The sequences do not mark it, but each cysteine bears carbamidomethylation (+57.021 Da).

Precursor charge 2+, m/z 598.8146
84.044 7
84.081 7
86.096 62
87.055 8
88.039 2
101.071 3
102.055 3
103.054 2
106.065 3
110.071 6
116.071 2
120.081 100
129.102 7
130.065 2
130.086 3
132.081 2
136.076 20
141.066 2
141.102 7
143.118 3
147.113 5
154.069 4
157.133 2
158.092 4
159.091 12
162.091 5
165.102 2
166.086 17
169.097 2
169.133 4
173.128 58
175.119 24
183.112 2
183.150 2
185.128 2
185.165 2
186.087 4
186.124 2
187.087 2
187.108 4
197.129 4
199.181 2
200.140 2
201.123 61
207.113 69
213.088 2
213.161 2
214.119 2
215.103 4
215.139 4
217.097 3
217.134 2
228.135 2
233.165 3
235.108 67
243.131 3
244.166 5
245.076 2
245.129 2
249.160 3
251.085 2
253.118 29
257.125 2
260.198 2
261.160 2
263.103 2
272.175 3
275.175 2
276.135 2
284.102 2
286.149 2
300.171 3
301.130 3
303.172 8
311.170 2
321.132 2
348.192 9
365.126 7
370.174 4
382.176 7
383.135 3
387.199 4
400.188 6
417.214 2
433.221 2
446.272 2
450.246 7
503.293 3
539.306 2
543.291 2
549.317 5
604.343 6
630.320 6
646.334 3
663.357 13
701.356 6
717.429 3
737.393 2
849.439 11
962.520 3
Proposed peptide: SFLWNVFQR
Confidence: 99%
Mods: none
Molecular formula: C58H81N15O13
Error: +0.7 ppm
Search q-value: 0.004
From protein: Programmed cell death protein 6 (PDCD6, O75340)
Position in protein: 26-34
Measured neutral mass: 1195.615 Da
Order not shown by the fragments: S1-F2, F7-Q8
Ion assignments:
* 84.044 = Q-NH3 immonium
* 86.096 = L/I immonium
* 87.055 = N immonium
* 101.071 = Q immonium
* 120.081 = F immonium
* 158.092 = y1-NH3
* 159.091 = W immonium
* 175.119 = y1
* 186.124 = int. NV-CO
* 207.113 = a2
* 214.119 = int. NV
* 217.097 = b2-H2O
* 233.165 = int. FL-CO
* 235.108 = b2
* 261.160 = int. FL
* 272.175 = int. LW-CO
* 276.135 = int. FQ
* 286.149 = y2-NH3
* 300.171 = int. LW
* 301.130 = int. WN
* 348.192 = b3
* 433.221 = y3-NH3
* 450.246 = y3
* 549.317 = y4
* 646.334 = y5-NH3
* 663.357 = y5
* 849.439 = y6
* 962.520 = y7

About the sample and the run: Peptides were produced with trypsin as the protease. MS instrument: Q Exactive | fragmentation: HCD.